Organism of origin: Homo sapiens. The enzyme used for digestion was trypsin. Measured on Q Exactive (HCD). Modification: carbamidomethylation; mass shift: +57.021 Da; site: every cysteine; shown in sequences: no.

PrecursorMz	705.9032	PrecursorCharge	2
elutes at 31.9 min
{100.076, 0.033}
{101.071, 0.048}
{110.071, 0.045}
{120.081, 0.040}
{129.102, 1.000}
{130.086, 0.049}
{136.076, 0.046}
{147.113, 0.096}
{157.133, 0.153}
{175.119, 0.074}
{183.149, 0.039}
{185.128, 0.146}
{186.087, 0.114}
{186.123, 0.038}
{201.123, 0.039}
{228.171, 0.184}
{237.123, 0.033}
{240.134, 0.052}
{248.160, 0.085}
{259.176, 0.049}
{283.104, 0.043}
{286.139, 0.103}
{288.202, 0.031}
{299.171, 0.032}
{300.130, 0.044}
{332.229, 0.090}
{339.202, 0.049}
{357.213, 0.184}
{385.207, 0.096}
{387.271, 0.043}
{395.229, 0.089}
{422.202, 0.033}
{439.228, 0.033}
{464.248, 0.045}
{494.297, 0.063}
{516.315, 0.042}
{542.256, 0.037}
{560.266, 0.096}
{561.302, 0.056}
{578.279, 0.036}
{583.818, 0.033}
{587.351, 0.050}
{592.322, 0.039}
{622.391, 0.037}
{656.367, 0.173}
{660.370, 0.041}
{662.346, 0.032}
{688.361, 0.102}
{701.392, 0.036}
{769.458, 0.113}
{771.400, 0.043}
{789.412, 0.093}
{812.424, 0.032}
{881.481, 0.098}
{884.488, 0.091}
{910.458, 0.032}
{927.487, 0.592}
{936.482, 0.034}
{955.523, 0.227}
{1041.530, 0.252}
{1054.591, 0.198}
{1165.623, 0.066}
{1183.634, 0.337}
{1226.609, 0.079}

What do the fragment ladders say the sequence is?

For the precursor at m/z 705.9032 in charge state 2+, the neutral mass is 1409.792 Da.

y series read C-terminus first; origin at water plus a proton (19.018):
y1 147.113: +128.095 = K
y2 248.160: +101.047 = T
y3 395.229: +147.069 = F
y4 494.297: +99.068 = V
y5 622.391: +128.094 = K
y6 769.458: +147.067 = F
y7 884.488: +115.030 = D
y8 955.523: +71.035 = A
y9 1054.591: +99.068 = V
y10 1183.634: +129.043 = E
From the last y ion up to MH+: 227.17 = perhaps K + V (order unknown)

b ions read from the N-terminal end; the starting point is a proton (1.007):
b2 228.171: +227.164 = perhaps K + V (order unknown)
b3 357.213: +129.042 = E
b? 789.412: +432.199 = an unassigned stretch

That gives (227.164 Da)EVADFKVFTK; these steps do not settle the rest.

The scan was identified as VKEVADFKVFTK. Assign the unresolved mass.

VK weighs 227.163, for the gap of 227.164.
The whole peptide comes to 1409.792 Da, against 1409.792 measured.

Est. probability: 99%
Labelled peaks: 120.081: Imm-F; 129.102: y1-H2O; 130.086: y1-NH3; 147.113: y1; 228.171: b2; 248.160: y2; 286.139: int(VAD); 339.202: b3-H2O; 357.213: b3; 395.229: y3; 494.297: y4; 592.322: y10^2; 622.391: y5; 656.367: y11^2; 769.458: y6; 771.400: b7-H2O; 789.412: b7; 884.488: y7; 955.523: y8; 1054.591: y9; 1165.623: y10-H2O; 1183.634: y10